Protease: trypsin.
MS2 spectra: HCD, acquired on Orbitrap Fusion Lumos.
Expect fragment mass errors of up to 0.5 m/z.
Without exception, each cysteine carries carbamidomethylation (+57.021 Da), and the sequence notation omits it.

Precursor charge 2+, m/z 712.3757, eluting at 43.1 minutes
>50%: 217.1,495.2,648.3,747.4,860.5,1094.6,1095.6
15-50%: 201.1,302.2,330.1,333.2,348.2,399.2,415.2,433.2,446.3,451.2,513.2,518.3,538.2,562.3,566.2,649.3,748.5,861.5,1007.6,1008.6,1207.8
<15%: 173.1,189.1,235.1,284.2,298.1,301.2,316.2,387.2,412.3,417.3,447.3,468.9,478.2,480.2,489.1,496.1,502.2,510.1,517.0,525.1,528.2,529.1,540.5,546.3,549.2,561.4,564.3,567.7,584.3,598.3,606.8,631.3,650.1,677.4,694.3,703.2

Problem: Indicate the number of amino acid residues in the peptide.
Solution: A total of 12 residues.

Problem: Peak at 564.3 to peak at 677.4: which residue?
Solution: They sit 113.1 apart, and that matches leucine or isoleucine (L/I) (residue mass 113.1).

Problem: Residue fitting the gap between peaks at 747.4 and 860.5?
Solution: The peaks are 113.1 apart, matching leucine or isoleucine (L/I) with residue mass 113.1.

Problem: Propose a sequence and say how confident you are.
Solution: TDISFIVSDIWK (confidence 99%)

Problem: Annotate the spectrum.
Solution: a2+ 189.1 | b2+ 217.1 | a3+ 302.2 | y2-NH3+ 316.2 | b3+ 330.1 | y2+ 333.2 | b4-H2O+ 399.2 | b4+ 417.3 | y3+ 446.3 | b5-H2O+ 546.3 | y4+ 561.4 | b5+ 564.3 | y5-NH3+ 631.3 | y5+ 648.3 | y5+ iso1 649.3 | b6+ 677.4 | y6+ 747.4 | y6+ iso1 748.5 | y7+ 860.5 | y7+ iso1 861.5 | y8+ 1007.6 | y8+ iso1 1008.6 | y9+ 1094.6 | y9+ iso1 1095.6 | y10+ 1207.8

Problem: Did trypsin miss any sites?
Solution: None were missed.